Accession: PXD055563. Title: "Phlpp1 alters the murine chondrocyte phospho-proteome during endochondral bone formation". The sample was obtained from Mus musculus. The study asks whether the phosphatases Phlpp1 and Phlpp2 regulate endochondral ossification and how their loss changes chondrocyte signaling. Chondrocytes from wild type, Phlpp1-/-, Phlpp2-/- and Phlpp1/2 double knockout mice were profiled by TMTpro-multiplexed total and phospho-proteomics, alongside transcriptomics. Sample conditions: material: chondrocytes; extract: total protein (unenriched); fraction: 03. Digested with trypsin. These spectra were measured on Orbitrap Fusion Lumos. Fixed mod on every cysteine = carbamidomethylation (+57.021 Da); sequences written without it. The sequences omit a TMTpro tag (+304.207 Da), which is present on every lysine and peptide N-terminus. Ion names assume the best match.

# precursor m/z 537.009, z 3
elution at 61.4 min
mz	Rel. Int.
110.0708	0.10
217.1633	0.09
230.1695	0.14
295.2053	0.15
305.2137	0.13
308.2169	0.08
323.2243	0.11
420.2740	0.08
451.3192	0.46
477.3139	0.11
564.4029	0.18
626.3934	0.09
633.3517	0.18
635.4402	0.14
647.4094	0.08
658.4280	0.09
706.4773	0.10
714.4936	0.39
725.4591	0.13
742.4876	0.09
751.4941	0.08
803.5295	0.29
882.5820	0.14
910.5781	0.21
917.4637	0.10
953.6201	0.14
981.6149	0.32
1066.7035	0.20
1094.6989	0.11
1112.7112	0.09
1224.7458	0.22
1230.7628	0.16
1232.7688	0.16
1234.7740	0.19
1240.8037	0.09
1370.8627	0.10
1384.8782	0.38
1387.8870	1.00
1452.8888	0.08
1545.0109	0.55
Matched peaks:
451.32,y1
981.61,b7-CH4SO
803.53,y5
910.58,b6-CH4SO
564.40,y2
635.44,y3
305.21,intact tag
1094.70,b8-CH4SO
706.48,y4
742.49,b4-CH4SO
Possible identities: {"RM[+15.9949]VVPAALK": "confident"}
PTMs: oxidation on M2; Formula: C60[13C]14H131N15[15N]4O17S; Calculated mass: 1608.0042 Da; Share of listed intensity explained: 27%; Backbone bonds with an ion: 5 of 8; Stretches of unproven order: R1-V4